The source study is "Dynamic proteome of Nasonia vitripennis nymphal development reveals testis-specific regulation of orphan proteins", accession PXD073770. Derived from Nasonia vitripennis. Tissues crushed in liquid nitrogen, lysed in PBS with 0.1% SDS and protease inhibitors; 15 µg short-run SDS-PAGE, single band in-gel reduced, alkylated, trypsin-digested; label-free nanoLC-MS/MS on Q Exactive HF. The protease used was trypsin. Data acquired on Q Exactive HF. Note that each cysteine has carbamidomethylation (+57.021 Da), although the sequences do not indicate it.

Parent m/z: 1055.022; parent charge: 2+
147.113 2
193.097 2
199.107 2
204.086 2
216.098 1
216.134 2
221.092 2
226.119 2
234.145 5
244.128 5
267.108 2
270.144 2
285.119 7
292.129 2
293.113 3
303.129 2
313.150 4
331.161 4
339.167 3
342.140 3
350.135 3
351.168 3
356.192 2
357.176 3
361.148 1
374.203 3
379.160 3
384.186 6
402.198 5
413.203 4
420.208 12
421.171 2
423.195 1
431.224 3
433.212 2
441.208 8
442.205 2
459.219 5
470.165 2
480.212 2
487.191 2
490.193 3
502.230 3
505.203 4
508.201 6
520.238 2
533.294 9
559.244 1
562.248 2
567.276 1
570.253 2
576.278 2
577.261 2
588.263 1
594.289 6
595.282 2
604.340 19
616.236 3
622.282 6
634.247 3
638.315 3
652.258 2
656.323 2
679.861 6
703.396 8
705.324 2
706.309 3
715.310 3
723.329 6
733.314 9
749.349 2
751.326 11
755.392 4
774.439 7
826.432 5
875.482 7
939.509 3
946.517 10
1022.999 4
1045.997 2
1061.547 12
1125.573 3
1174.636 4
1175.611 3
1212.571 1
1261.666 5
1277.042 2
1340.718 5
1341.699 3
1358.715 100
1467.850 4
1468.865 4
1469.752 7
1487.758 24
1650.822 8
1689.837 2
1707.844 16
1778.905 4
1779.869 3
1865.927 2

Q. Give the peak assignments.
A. y1 at 147.113, int. GY-CO at 193.097, int. SAG at 216.098, a3 at 216.134, int. GY at 221.092, b3-H2O at 226.119, y2 at 234.145, b3 at 244.128, int. AGY at 292.129, int. YE at 293.113, b4-H2O at 313.150, b4 at 331.161, int. GYE at 350.135, a5 at 374.203, int. SAGY at 379.160, b5-H2O at 384.186, b5 at 402.198, int. PSLD at 413.203, y4 at 420.208, int. AGYE at 421.171, a6 at 431.224, b6-H2O at 441.208, b6 at 459.219, y5 at 533.294, a7 at 594.289, b7 at 622.282, y14++ at 679.861, y7 at 703.396, a8 at 723.329, b8-H2O at 733.314, b8 at 751.326, y8 at 774.439, y9 at 875.482, y10 at 946.517, y11 at 1061.547, y12 at 1174.636, y13 at 1261.666, y14-H2O at 1340.718, y14-NH3 at 1341.699, y14 at 1358.715, y15-H2O at 1469.752, y15 at 1487.758, y16 at 1650.822, b18 at 1689.837, y17 at 1707.844, y19 at 1865.927

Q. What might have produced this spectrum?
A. SGVSAGYEPSLDATAVALGESK
Posterior probability: 99%

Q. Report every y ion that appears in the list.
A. y1, y2, y4, y5, y7, y8, y9, y10, y11, y12, y13, y14, y15, y16, y17 and y19.

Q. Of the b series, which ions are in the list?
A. b3, b4, b5, b6, b7, b8 and b18.